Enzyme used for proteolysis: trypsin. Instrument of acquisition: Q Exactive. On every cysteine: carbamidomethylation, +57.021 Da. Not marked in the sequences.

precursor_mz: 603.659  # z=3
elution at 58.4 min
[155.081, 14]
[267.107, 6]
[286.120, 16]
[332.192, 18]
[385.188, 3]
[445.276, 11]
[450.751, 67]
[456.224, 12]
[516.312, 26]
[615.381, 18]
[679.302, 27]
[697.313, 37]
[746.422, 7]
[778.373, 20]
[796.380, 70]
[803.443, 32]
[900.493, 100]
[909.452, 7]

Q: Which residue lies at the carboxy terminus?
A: The residue is lysine (K).

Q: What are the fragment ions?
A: y4 332.19, y5 445.28, y6 516.31, y7 615.38, y8 746.42, y9 803.44, y10 900.49, y10++ 450.75, b2 267.11, b6 697.31, b7 796.38, b6-H2O 679.30, b7-H2O 778.37, internal PG 155.08, internal PGM 286.12, internal PGMV 385.19, internal PGMVA 456.22

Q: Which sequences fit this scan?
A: EHTVTEVIPGMVAIAGGK (very strong, 99%)

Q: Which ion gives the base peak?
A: Peak at m/z 900.493, assigned y10: the last 10 residues (PGMVAIAGGK), charge 1+.

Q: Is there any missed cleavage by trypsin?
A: The peptide contains none.

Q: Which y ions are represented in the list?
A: y4, y5, y6, y7, y8, y9 and y10.

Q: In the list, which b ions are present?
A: b2, b6 and b7.